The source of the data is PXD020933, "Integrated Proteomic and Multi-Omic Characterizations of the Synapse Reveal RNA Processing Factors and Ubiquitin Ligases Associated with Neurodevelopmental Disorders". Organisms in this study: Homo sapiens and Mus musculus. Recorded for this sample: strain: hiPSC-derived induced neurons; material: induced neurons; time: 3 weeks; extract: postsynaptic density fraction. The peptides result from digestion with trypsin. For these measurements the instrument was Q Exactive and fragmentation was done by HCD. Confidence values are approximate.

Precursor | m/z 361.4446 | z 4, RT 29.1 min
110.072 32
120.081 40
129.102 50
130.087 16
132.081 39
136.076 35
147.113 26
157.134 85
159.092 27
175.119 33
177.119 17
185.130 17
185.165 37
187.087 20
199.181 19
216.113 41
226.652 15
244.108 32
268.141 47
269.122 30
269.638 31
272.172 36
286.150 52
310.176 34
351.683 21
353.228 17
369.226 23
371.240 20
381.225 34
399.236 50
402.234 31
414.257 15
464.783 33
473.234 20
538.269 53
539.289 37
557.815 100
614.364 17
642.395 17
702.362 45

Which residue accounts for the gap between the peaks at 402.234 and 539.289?
gap=137.055; residue=histidine (H); residue mass=137.059

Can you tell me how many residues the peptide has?
Number of residues: 12.

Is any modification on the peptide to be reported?
No, there is none to report.

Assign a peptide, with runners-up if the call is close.
ERIVGWYHTGPK
Probability: 99%

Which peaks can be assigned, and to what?
- 147.113: y1
- 402.234: y4
- 539.289: y5
- 702.362: y6
- 351.683: y6^2+
- 473.234: y8^2+
- 286.150: b2
- 399.236: b3
- 129.102: y1-H2O
- 130.087: y1-NH3
- 268.141: b2-H2O
- 269.122: b2-NH3
- 381.225: b3-H2O
- 371.240: a3
- 110.072: immonium H
- 136.076: immonium Y
- 159.092: immonium W